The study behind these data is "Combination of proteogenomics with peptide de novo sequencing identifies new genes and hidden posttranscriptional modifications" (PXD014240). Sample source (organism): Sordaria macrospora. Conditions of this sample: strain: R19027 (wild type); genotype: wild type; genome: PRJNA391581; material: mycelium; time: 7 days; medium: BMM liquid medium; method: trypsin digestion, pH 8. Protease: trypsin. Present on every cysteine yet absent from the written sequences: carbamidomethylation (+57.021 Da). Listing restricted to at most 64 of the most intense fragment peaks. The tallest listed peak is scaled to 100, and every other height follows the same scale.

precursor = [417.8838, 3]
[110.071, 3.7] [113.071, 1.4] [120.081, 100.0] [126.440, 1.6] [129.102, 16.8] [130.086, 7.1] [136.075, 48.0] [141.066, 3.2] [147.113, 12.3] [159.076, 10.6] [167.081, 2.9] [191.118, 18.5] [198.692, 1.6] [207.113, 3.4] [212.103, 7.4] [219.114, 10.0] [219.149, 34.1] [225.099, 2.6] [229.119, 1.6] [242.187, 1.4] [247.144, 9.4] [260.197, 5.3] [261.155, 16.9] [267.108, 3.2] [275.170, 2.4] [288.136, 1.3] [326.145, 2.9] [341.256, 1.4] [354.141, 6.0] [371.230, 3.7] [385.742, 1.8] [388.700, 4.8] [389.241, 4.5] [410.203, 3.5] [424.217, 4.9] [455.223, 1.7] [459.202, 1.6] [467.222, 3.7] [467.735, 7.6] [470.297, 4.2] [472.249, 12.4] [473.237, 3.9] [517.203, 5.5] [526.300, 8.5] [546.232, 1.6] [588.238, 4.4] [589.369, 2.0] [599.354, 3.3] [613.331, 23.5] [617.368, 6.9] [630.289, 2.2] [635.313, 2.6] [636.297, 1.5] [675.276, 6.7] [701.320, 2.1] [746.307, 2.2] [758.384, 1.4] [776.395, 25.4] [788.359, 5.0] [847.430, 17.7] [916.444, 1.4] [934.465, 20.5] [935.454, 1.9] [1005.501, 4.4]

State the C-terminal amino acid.
It is lysine (K).

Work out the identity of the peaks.
y1 +K: 147.113
y2 +L: 260.197
y3 +E: 389.241
y4 +H: 526.300
y5 +S: 613.331
y6 +Y: 776.395
y6++: 388.700
y7 +A: 847.430
y7++: 424.217
y8 +S: 934.465
y8++: 467.735
y9 +A: 1005.501
b2 +VF: 247.144
y1-H2O: 129.102
y1-NH3: 130.086
y2-H2O: 242.187
y3-H2O: 371.230
y6-H2O: 758.384
y8-H2O: 916.444
a2: 219.149
int AS-H2O: 141.066
int AS: 159.076
int FA-CO: 191.118
int FA: 219.114
int SH: 225.099
int HE: 267.108
int SHE: 354.141
int AYSH: 459.202
int SHEL: 467.222
int YSHE: 517.203
imm(H): 110.071
imm(F): 120.081
imm(Y): 136.075

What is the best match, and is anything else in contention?
VFASAYSHELK
Estimated probability: 0.99